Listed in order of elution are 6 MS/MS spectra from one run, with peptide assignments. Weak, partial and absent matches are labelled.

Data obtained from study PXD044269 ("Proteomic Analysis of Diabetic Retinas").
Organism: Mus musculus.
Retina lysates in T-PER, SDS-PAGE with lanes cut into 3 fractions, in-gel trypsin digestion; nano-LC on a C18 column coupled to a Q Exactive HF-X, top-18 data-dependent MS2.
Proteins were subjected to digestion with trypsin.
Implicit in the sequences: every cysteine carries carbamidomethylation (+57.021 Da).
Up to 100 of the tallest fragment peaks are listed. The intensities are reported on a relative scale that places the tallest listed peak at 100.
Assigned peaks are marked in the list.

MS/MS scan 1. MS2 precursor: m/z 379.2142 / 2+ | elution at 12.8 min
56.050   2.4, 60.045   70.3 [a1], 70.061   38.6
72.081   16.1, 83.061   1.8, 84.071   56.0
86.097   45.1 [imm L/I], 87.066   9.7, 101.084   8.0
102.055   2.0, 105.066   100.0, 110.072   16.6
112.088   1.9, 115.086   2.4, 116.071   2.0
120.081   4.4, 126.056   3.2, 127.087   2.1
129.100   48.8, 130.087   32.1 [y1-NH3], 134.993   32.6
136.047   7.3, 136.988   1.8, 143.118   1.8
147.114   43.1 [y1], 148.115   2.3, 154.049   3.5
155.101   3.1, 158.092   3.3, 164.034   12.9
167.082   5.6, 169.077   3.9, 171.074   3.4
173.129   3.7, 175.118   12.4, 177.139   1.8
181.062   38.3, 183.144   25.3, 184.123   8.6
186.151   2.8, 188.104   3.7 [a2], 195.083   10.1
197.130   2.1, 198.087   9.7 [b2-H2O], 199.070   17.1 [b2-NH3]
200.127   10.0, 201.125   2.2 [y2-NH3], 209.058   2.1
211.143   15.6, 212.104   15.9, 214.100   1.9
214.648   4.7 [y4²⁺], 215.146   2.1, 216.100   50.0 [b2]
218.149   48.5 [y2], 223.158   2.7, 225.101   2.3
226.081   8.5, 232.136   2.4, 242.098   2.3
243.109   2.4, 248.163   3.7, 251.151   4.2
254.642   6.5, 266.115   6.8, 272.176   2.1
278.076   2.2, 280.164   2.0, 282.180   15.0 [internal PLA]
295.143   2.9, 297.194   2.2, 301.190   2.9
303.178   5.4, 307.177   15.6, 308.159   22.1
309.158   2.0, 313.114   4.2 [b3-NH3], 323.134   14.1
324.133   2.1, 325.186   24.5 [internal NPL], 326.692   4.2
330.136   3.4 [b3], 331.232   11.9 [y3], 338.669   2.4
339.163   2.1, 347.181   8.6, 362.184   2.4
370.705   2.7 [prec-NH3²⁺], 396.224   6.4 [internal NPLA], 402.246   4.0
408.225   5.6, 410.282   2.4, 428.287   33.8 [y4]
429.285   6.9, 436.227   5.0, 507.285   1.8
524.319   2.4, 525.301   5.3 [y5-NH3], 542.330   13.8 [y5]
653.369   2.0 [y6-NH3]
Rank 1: SQNPLAK
Posterior probability: 0.99
Mods: none
Chemical formula: C32H56N10O11
Theoretical neutral mass: 756.4130 Da
Stretches of unproven order: S1-Q2

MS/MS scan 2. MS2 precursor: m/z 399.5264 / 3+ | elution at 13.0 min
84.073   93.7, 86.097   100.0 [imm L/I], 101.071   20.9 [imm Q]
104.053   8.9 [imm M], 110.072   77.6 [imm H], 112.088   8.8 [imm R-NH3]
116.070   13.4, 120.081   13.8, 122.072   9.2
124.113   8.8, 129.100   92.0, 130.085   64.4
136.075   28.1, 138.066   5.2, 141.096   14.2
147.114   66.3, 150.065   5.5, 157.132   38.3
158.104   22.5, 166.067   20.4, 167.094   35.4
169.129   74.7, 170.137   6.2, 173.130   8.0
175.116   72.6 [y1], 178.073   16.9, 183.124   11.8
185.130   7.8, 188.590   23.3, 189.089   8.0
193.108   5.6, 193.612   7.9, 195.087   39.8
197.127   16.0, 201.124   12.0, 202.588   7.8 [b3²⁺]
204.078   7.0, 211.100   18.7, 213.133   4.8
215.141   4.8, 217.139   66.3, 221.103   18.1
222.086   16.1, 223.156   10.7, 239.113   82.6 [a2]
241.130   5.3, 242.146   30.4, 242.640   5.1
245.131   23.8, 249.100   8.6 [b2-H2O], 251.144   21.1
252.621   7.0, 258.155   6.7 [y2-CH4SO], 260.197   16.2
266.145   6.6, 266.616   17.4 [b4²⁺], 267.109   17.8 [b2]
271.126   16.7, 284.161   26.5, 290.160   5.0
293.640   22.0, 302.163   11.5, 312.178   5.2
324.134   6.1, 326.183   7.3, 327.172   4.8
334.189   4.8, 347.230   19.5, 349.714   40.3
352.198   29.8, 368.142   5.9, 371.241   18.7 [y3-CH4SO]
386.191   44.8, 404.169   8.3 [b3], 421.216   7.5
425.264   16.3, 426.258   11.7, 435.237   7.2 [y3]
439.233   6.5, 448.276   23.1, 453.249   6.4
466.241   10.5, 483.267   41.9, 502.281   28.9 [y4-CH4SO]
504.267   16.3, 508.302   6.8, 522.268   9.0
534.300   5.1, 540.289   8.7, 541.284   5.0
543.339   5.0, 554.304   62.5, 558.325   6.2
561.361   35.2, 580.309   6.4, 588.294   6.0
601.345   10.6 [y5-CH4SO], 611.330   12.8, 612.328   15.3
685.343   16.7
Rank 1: HEHQVMLM(+15.99)R
Posterior probability: 0.80
Competing matches: HEHQVM(+15.99)LMR [0.10]

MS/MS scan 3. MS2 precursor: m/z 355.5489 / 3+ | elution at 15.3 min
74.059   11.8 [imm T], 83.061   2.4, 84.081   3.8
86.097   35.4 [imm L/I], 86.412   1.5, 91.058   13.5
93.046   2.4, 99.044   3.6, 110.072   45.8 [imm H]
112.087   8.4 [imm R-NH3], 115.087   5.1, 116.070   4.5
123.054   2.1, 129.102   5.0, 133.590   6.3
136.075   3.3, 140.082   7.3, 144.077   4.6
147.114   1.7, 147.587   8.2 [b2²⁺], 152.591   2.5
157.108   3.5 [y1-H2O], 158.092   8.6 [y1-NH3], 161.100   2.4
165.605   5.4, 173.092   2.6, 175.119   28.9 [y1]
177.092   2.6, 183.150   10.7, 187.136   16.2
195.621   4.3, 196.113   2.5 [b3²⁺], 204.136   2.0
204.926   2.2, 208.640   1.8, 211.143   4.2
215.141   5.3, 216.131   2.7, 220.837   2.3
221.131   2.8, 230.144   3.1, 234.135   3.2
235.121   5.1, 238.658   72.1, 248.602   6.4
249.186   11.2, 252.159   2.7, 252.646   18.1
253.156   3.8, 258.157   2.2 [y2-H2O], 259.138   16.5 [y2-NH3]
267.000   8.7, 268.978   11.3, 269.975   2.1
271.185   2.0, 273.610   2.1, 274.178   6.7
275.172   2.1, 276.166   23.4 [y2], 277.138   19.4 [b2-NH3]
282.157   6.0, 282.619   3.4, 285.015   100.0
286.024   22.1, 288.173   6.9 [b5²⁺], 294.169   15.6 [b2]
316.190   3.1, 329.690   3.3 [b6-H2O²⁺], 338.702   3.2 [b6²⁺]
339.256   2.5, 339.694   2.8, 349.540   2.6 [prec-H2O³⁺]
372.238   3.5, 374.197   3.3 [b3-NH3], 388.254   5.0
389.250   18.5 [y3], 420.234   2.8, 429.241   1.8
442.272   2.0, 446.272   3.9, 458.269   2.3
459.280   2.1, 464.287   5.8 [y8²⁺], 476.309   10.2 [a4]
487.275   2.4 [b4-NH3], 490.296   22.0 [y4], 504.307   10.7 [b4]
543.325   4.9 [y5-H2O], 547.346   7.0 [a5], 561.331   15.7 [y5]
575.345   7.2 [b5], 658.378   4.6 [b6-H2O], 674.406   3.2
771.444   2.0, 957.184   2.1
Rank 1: HRPLATITR
Posterior probability: 0.99
Mods: none
Chemical formula: C46H81N17O12
Theoretical neutral mass: 1063.6251 Da
Stretches of unproven order: none

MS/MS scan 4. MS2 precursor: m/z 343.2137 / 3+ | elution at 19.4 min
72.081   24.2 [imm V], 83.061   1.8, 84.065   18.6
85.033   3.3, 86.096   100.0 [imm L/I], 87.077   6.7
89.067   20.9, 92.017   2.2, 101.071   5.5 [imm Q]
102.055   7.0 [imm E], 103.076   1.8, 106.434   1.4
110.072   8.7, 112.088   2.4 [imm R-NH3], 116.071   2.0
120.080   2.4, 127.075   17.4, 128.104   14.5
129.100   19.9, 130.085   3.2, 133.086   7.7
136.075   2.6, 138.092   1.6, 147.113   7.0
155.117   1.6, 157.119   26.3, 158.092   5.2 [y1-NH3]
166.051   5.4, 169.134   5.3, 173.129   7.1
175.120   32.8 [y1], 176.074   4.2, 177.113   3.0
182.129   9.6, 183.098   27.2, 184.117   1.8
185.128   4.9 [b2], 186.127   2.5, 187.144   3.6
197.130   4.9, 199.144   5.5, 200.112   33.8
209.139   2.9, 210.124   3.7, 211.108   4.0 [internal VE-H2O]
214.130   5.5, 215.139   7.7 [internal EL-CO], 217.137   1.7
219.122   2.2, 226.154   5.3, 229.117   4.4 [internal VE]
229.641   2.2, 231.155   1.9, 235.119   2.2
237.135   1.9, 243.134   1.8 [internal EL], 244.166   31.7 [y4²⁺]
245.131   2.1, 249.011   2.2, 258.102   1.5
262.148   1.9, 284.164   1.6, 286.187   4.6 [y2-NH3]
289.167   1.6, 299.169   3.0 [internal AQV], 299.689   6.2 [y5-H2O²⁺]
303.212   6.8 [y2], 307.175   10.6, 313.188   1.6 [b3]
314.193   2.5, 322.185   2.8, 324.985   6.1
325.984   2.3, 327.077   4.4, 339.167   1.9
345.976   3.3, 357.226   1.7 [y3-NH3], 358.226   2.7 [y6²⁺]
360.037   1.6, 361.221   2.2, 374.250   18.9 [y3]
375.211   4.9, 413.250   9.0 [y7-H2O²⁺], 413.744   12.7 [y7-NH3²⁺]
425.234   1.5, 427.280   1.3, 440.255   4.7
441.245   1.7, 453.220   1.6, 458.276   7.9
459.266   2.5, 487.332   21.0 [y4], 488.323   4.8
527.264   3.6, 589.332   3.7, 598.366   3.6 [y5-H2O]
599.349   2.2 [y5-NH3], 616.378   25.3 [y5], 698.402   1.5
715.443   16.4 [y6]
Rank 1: LAQVELAKR
Posterior probability: 0.99
Mods: none
Chemical formula: C45H82N14O13
Theoretical neutral mass: 1026.6186 Da
Stretches of unproven order: L1-A2

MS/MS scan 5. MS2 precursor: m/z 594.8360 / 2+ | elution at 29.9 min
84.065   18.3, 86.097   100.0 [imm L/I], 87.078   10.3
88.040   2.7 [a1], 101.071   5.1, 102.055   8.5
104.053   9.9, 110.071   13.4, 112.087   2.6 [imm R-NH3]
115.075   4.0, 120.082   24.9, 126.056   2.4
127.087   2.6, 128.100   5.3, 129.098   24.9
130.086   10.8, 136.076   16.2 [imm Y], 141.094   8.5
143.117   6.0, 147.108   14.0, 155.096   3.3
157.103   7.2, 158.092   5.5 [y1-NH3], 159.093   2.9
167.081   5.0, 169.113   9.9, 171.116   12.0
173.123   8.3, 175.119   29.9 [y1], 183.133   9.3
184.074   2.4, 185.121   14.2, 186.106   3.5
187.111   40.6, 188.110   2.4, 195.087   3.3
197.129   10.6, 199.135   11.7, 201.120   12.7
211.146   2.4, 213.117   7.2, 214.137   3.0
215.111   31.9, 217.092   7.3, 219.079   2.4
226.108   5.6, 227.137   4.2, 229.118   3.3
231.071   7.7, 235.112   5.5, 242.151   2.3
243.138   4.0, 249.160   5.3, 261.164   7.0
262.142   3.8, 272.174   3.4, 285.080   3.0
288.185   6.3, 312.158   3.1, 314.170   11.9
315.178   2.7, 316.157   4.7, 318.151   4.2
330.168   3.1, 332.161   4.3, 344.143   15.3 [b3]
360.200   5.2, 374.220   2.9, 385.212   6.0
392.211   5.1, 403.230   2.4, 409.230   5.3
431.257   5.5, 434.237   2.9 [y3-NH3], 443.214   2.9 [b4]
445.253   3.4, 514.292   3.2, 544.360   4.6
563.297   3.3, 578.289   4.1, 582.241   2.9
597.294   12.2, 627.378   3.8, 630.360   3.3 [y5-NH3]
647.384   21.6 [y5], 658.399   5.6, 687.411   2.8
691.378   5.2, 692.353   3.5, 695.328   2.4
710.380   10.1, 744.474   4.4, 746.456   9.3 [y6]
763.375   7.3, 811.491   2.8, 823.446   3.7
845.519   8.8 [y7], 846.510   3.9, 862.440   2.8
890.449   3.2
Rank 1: DDIVVPVYLR
Posterior probability: 0.90
Mods: none
Chemical formula: C55H89N13O16
Theoretical neutral mass: 1187.6550 Da
Stretches of unproven order: D1-I3, P6-L9

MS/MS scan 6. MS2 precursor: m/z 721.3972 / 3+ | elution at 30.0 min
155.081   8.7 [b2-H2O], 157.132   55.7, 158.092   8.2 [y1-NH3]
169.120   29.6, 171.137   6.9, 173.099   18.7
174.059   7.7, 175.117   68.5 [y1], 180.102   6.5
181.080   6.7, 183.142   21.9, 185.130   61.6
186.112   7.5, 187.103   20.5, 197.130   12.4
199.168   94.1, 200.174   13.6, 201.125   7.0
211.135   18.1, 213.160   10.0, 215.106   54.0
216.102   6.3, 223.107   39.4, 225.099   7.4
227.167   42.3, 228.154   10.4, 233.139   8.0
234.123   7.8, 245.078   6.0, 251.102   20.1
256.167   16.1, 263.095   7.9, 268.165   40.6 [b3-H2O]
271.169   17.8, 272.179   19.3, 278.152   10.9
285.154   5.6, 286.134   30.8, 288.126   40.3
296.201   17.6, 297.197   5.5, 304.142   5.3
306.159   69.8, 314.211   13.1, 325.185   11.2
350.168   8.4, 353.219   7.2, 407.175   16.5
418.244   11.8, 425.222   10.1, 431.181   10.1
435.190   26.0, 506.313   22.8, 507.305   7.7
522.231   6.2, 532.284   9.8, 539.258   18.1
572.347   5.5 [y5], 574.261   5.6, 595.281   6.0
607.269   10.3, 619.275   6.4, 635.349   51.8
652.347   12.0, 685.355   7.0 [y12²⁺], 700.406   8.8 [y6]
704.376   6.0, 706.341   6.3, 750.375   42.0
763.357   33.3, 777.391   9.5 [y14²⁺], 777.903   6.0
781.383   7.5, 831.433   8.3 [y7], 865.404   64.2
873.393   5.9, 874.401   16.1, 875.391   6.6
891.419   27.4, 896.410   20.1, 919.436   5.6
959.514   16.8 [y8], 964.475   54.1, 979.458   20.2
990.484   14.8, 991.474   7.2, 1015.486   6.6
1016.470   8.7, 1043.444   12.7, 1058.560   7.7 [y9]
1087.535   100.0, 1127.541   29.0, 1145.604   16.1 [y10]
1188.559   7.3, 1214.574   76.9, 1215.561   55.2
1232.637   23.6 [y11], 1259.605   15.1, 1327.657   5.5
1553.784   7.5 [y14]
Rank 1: ATILPLPSHSSVQMQNLVAR
Posterior probability: 0.90
Mods: none
Chemical formula: C94H160N28O28S
Theoretical neutral mass: 2161.1678 Da
Stretches of unproven order: A1-L6, P7-S8, N16-A19